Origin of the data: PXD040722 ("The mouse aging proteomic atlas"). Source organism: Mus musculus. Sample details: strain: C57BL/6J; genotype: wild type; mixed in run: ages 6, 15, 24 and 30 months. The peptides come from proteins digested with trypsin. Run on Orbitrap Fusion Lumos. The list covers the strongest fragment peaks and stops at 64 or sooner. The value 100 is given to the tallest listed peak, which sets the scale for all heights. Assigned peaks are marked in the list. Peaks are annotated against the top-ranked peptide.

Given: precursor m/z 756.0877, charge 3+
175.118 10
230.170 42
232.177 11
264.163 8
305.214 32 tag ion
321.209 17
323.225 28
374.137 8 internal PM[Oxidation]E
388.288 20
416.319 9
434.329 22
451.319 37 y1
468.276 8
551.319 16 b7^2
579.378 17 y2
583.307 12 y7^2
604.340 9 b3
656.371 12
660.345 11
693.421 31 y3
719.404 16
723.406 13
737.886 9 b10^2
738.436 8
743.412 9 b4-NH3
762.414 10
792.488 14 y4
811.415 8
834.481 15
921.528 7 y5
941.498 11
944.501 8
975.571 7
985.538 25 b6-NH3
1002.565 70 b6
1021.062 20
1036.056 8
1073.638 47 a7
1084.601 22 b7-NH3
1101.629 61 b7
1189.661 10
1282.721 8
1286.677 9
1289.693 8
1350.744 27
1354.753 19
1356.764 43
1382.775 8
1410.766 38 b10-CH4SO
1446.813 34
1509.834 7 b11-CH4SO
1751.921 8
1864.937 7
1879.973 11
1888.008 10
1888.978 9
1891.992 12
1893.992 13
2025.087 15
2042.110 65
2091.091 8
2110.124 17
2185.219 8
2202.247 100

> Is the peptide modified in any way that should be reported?
Yes. Present: a TMTpro tag on the N-terminus, oxidation on M9 and a TMTpro tag on K14.

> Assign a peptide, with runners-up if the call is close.
- [TMTpro]-NGQRLEVPM[Oxidation]EVNQK[TMTpro] (confidence 99%)